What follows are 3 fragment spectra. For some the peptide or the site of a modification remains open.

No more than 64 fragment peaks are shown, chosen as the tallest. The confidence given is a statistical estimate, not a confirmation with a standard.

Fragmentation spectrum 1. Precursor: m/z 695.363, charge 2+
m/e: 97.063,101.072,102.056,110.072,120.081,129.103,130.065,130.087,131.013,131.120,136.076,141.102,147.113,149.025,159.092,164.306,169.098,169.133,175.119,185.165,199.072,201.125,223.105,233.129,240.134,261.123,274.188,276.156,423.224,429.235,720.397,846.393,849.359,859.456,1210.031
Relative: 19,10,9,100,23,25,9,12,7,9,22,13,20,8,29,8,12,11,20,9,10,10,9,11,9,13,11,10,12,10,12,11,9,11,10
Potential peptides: no reliable match

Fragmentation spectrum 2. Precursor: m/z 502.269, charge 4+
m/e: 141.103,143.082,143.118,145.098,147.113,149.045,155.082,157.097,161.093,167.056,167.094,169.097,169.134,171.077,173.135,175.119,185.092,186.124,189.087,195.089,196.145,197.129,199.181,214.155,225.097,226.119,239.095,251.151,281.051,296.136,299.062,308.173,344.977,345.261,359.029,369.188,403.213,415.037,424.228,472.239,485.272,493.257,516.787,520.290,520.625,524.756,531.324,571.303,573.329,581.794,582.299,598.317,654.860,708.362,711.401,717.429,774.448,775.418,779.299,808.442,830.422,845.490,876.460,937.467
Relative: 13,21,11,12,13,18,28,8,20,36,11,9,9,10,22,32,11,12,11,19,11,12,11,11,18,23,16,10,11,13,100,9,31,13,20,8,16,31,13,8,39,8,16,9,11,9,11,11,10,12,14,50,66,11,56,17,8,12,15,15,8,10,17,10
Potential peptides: unknown

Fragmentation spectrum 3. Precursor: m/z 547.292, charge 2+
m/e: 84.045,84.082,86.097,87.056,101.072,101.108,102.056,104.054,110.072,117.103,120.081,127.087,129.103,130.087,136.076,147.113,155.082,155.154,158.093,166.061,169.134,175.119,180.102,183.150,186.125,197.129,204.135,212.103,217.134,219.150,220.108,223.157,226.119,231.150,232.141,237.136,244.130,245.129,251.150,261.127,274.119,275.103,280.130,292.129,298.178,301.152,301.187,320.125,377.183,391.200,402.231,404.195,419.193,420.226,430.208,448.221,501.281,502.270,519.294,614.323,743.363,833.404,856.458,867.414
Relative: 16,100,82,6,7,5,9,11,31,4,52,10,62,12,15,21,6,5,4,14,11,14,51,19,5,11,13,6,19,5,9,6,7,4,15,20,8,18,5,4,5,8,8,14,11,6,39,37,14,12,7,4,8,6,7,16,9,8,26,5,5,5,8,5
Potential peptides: no reliable match

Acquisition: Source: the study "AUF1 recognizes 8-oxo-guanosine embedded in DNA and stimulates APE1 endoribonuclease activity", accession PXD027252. The specimen is from Homo sapiens. Digestion protease: trypsin. Which instrument and fragmentation? Q Exactive and HCD.